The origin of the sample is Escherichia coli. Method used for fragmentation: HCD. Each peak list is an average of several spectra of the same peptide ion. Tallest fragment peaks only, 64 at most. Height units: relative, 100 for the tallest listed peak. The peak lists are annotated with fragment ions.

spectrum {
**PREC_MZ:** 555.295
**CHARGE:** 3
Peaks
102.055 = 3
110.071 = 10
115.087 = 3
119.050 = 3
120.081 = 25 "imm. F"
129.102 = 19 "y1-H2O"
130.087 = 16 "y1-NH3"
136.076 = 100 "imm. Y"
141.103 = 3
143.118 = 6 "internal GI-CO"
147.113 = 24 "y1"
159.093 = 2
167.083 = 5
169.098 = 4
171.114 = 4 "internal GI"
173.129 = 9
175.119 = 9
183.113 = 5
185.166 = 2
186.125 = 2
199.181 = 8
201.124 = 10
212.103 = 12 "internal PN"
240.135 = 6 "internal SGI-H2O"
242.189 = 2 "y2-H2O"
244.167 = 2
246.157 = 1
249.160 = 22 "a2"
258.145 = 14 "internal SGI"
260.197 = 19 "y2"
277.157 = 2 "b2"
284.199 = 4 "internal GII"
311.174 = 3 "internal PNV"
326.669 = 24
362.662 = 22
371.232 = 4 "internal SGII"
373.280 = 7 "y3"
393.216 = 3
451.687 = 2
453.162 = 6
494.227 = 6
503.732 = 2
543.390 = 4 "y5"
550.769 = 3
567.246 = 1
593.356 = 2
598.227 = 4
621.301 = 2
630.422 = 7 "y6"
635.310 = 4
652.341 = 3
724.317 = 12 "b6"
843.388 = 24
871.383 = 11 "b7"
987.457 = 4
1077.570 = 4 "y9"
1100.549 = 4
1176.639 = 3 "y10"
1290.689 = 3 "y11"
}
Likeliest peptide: LYPNVDFYSGIILK + a sodium ion in place of a proton (+21.982 Da) (site open), 0.99
Taxon: Escherichia coli